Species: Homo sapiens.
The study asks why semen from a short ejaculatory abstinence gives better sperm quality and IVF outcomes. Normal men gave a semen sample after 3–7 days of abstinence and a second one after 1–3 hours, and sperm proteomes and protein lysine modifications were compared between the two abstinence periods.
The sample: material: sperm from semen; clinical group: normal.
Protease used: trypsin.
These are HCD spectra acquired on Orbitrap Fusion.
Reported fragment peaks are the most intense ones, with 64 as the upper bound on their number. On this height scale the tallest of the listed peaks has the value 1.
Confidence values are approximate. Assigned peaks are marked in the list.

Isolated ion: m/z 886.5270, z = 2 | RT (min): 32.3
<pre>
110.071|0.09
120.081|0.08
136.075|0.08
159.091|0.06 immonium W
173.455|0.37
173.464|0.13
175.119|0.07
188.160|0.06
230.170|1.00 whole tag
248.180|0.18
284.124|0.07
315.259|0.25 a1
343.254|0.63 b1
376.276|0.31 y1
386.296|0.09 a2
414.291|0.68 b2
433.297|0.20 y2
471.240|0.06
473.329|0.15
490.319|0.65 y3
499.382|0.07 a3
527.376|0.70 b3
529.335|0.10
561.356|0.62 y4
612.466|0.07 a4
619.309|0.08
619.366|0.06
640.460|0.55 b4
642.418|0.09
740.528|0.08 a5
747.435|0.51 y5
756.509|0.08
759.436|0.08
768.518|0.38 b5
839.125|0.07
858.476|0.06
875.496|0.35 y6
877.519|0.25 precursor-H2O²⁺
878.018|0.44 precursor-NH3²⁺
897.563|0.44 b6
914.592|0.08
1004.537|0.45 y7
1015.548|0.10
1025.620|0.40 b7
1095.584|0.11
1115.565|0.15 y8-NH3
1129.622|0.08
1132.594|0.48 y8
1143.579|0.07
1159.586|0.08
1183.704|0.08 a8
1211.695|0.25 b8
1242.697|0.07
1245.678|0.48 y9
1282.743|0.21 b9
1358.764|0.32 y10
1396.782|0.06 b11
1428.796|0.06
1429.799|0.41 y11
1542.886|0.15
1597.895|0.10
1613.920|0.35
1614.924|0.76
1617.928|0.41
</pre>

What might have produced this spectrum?
1. [+229.1629]-LALLQEQWAGGK[+229.1629] (high)

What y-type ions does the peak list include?
y1, y2, y3, y4, y5, y6, y7, y8, y9, y10 and y11.

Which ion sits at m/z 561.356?
Identity of m/z 561.356: y4 - the last 4 residues (AGGK), charge 1+.

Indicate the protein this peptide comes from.
Steroid receptor RNA activator 1 (SRA1, Q9HD15), residues 129 to 140.

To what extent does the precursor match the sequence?
The m/z calculates to 886.5272, so the error is -0.2 ppm.